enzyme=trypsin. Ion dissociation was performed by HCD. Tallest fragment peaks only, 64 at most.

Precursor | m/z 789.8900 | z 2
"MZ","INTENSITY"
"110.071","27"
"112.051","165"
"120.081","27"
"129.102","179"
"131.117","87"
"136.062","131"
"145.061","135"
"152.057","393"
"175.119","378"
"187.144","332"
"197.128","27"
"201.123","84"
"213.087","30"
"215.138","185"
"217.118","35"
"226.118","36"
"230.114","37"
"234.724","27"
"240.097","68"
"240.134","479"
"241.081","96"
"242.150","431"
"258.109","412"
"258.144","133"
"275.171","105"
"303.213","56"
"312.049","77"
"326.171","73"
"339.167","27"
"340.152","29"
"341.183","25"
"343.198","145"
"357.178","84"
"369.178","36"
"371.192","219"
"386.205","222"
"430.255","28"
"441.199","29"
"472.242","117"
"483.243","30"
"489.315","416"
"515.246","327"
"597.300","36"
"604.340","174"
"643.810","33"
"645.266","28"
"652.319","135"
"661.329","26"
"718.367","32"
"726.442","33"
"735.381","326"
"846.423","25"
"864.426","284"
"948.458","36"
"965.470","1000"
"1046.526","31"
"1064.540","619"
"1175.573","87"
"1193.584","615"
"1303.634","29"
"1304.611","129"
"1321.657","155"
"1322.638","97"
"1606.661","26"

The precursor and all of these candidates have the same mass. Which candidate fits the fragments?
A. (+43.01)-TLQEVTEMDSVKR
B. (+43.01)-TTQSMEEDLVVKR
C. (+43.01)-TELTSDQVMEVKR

Best fit: A
Count the b and y ions that match: 17 for A, 3 for B and 3 for C.

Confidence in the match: high, 99%
Ion assignments: 145.061 [b1], 175.119 [y1], 201.123 [internal VT], 230.114 [internal QE-CO], 240.097 [internal QE-H2O], 240.134 [b2-H2O], 242.150 [internal LQ], 258.109 [internal QE], 258.144 [b2], 303.213 [y2], 339.167 [internal QEV-H2O], 357.178 [internal QEV], 369.178 [b3-NH3], 371.192 [internal LQE], 386.205 [b3], 483.243 [y8^2], 489.315 [y4], 515.246 [b4], 597.300 [y10^2], 604.340 [y5], 652.319 [y11-H2O^2], 661.329 [y11^2], 718.367 [y6-NH3], 735.381 [y6], 846.423 [y7-H2O], 864.426 [y7], 948.458 [y8-NH3], 965.470 [y8], 1046.526 [y9-H2O], 1064.540 [y9], 1175.573 [y10-H2O], 1193.584 [y10], 1303.634 [y11-H2O], 1304.611 [y11-NH3], 1321.657 [y11]